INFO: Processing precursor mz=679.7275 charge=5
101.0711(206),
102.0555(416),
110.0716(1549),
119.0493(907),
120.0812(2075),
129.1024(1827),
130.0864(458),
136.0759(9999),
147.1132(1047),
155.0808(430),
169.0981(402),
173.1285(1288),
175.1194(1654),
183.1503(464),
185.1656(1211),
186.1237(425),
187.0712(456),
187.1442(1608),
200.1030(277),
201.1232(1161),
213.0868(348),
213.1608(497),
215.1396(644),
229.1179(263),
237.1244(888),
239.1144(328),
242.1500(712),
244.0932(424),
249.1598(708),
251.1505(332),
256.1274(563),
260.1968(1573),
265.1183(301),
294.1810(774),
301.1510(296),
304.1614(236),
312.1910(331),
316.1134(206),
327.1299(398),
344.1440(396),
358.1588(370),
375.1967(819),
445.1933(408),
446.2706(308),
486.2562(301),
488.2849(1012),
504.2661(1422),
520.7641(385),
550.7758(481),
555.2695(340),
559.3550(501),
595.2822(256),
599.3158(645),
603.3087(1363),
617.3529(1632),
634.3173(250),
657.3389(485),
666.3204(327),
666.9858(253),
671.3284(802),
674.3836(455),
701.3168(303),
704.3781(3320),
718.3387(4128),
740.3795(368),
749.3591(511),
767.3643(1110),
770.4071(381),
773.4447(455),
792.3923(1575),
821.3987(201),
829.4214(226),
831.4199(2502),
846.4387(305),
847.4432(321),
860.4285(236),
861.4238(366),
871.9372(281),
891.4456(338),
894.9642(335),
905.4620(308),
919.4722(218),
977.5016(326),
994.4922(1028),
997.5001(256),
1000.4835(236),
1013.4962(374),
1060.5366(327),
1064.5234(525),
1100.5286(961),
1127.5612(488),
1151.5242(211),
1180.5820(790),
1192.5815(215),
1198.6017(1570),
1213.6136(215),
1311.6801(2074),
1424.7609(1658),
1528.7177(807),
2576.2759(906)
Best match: GKDFFTLHEKFEELYNETATYIDDLAER
How sure: high
Mods: none; Formula: C154H224N36O51; Calculated monoisotopic mass: 3393.6041 Da; Explained intensity: 48%; Bonds covered: 16 of 27; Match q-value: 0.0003; Taxon: Bacillus subtilis; Neutral mass: 3393.601 Da
Peak annotations: {"102.0555": "imm(E)", "110.0716": "imm(H)", "120.0812": "imm(F)", "136.0759": "imm(Y)", "169.0981": "b2-NH3", "175.1194": "y1", "186.1237": "b2", "187.1442": "TL-CO internal", "201.1232": "ID-CO internal", "215.1396": "TL internal", "229.1179": "ID internal", "237.1244": "TY-CO internal", "244.0932": "NE internal", "251.1505": "LH internal", "265.1183": "TY internal", "301.1510": "b3", "304.1614": "y2", "344.1440": "IDD internal", "375.1967": "y3", "488.2849": "y4", "595.2822": "b5", "603.3087": "y5", "634.3173": "y11++", "666.9858": "b16+++", "701.3168": "y6-NH3", "718.3387": "y6", "740.3795": "b12++", "767.3643": "b19+++", "792.3923": "b7-NH3", "831.4199": "y7", "861.4238": "b14++", "994.4922": "y8", "1064.5234": "b17++", "1192.5815": "b20-NH3++"}

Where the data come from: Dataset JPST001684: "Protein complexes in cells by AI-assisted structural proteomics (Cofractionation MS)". Taxon: Bacillus subtilis subsp. subtilis str. 168. Recorded for this sample: strain: 168. Digested with trypsin. Which instrument? Q Exactive.